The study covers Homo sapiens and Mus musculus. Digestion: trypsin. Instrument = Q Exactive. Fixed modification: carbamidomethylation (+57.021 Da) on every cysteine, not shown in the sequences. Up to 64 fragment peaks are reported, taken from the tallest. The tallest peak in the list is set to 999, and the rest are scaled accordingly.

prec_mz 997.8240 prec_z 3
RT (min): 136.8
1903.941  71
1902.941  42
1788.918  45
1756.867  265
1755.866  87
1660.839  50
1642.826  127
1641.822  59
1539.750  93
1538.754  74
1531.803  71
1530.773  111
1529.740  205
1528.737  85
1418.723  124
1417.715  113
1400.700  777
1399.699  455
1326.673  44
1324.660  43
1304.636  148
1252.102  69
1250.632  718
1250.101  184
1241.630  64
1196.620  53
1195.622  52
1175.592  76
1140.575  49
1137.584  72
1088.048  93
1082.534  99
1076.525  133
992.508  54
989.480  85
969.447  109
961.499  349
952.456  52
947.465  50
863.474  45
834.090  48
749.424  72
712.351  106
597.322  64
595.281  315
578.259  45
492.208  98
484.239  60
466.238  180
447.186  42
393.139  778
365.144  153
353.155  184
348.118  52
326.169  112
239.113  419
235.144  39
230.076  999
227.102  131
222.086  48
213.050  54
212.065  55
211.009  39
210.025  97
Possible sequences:
* DNYVPEVSALDQ(deam)EIIEVDPDTKEMLK (confidence 60%)
* DNYVPEVSALDQEIIEVDPDTKEMLK isolated at M+1 (confidence 5%)
* something unlisted (confidence 35%)
Neutral mass: 2990.450 Da
Interpreted peaks, assuming the first: 212.065 [b2-H2O+], 213.050 [b2-NH3+], 227.102 [int PE], 230.076 [b2+], 326.169 [int VPE], 365.144 [a3+], 393.139 [b3+], 484.239 [int PEVSA], 492.208 [b4+], 597.322 [int PEVSAL], 749.424 [y6+], 952.456 [y16++], 961.499 [y8+], 1076.525 [y9+], 1088.048 [y19++], 1137.584 [y20++], 1175.592 [y10+], 1241.630 [y22-H2O++], 1250.632 [y22++], 1304.636 [y11+], 1399.699 [y12-H2O+], 1400.700 [y12-NH3+], 1417.715 [y12+], 1418.723 [y12+ isotope], 1641.822 [y14-H2O+], 1642.826 [y14-NH3+], 1788.918 [y15+], 1903.941 [y16+]